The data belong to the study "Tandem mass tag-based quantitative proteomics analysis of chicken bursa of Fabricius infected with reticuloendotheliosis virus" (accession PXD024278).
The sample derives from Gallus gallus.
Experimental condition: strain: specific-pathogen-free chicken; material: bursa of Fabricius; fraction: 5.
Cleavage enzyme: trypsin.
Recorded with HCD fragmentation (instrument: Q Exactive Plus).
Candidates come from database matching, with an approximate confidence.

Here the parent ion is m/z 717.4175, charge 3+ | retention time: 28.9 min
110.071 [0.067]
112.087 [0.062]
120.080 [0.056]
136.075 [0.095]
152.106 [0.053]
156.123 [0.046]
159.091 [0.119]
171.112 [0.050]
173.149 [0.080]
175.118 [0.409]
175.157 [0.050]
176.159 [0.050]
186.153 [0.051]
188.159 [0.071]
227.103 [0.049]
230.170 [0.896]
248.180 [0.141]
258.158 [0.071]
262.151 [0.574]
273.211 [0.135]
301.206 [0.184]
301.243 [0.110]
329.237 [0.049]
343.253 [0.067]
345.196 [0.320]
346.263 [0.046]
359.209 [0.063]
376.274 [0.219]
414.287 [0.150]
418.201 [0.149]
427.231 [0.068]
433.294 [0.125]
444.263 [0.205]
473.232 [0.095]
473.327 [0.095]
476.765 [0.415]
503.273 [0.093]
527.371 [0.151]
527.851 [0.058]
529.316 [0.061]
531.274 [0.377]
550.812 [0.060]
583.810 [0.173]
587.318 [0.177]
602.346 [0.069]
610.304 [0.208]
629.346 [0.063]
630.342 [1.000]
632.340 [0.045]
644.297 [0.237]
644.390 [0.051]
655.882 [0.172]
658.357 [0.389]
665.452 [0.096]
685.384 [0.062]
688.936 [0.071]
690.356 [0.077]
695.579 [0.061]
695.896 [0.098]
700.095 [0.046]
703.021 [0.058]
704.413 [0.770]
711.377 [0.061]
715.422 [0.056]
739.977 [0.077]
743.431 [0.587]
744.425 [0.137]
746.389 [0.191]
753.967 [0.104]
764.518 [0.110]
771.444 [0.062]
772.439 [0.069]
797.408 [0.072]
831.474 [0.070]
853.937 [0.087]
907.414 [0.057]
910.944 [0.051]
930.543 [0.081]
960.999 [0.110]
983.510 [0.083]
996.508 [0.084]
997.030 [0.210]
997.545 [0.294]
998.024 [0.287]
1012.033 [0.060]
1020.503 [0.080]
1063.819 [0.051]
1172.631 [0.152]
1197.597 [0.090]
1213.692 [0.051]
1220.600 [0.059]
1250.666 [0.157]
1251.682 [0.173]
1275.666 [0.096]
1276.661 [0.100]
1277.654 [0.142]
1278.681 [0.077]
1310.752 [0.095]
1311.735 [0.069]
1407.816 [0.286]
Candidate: [TMT6plex]-DWVIPPIK[TMT6plex]VPENER - confident
Modifications: a TMT 6/10/11-plex tag on the N-terminus and a TMT 6/10/11-plex tag on K8; Molecular formula: C94[13C]8H162N22[15N]2O26; Theoretical neutral mass: 2149.2301 Da; Error: +0.3 ppm; Explained intensity: 41%; Bonds covered: 10 of 13; Precursor neutral mass: 2149.231 Da
Peaks accounted for: 112.087 [imm. R-NH3], 159.091 [imm. W], 175.118 [y1], 230.170 [cleaved tag], 345.196 [b1], 418.201 [y3], 503.273 [a2], 531.274 [b2], 550.812 [y7++], 602.346 [a3], 630.342 [b3], 644.297 [y5], 655.882 [y9++], 665.452 [PPIK[TMT6plex] internal], 695.896 [y10-NH3++], 704.413 [y10++], 743.431 [b4], 753.967 [b9++], 764.518 [PPIK[TMT6plex]V internal], 1213.692 [y8], 1310.752 [y9], 1407.816 [y10]